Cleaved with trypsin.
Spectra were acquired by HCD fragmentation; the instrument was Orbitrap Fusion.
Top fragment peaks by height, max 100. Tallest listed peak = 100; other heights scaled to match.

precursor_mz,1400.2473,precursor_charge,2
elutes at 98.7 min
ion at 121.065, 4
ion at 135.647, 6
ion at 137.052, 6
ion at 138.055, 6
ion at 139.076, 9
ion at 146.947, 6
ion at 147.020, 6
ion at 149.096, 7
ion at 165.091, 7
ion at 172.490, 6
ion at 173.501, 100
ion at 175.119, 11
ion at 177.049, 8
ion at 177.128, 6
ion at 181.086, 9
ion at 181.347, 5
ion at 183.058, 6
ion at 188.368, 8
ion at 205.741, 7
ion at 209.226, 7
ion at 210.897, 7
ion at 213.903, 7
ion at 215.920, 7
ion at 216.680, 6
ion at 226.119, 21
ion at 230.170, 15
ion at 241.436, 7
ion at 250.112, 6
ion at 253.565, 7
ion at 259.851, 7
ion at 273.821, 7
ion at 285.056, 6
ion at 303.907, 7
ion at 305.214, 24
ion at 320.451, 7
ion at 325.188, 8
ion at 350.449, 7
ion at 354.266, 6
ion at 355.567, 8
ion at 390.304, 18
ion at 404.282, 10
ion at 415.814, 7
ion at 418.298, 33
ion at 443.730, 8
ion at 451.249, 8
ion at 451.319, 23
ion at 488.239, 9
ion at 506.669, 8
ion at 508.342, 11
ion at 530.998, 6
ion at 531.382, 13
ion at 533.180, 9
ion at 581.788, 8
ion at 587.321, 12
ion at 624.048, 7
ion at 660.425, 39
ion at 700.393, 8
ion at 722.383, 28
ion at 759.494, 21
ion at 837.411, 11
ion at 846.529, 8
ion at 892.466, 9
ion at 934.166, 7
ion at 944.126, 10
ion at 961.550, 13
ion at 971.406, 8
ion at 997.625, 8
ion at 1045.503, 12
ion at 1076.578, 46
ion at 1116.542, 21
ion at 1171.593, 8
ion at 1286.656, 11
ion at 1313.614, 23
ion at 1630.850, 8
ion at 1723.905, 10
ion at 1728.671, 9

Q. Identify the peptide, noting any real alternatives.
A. {"(+304.21)-LLEVSDDPQVLAVAAHDVGEYVR": "99%"}

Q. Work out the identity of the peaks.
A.
1076.578 b7
660.425 b3
418.298 b1
722.383 y6
305.214 intact tag
759.494 b4
1116.542 y10
390.304 a1
531.382 b2
961.550 b6
1045.503 y9
1286.656 y12
175.119 y1
837.411 y7
1723.905 y16
325.188 internal-PQV
846.529 b5